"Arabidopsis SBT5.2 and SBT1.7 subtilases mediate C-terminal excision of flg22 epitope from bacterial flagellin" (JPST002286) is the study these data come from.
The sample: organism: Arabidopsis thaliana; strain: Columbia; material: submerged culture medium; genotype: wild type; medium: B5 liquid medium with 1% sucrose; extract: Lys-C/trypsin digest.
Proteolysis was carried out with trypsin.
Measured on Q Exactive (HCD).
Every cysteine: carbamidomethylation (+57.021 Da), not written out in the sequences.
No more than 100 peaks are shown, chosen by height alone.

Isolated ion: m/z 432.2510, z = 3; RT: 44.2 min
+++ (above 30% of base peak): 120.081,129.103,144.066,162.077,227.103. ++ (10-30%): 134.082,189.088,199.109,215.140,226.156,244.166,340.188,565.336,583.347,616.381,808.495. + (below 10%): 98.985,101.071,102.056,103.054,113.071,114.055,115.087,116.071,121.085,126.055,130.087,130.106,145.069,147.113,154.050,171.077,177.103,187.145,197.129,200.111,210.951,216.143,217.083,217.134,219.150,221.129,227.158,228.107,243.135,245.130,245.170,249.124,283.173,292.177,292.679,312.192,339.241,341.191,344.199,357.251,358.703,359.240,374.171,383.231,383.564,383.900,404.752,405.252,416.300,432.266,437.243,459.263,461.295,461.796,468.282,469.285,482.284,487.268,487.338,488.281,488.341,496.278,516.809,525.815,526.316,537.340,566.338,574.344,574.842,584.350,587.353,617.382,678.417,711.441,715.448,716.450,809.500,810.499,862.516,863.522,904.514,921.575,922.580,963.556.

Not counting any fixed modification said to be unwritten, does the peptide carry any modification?
No, none.

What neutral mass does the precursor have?
1293.731 Da, calculated as (m/z − 1.00728) × 3.

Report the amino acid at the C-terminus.
It is lysine (K).

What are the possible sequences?
FPEIPKPELPK
Reliability: very strong, 99%
Next best: n/a

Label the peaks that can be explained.
Imm-E at 102.056 | Imm-F at 120.081 | Imm-F+i at 121.085 | y1-H2O at 129.103 | y1-NH3 at 130.087 | y1-H2O+i at 130.106 | y1 at 147.113 | a2 at 217.134 | y2-H2O at 226.156 | y2-H2O+i at 227.158 | y2 at 244.166 | b2 at 245.130 | y2+i at 245.170 | y5-H2O^2 at 283.173 | y5^2 at 292.177 | y5^2+i at 292.679 | y3-H2O at 339.241 | PEI internal at 340.188 | PEI internal+i at 341.191 | y3 at 357.251 | b3 at 374.171 | y10^3 at 383.231 | y10^3+i at 383.564 | y10^3+2i at 383.900 | y7^2 at 404.752 | y7^2+i at 405.252 | PEIP internal at 437.243 | y8^2 at 461.295 | y8^2+i at 461.796 | y4-H2O at 468.282 | y4-H2O+i at 469.285 | y9-H2O^2 at 516.809 | y9^2 at 525.815 | y9^2+i at 526.316 | y5-H2O at 565.336 | y5-H2O+i at 566.338 | y10^2 at 574.344 | y10^2+i at 574.842 | y5 at 583.347 | y5+i at 584.350 | y6 at 711.441 | y7 at 808.495 | y7+i at 809.500 | y7+2i at 810.499 | y8 at 921.575 | y8+i at 922.580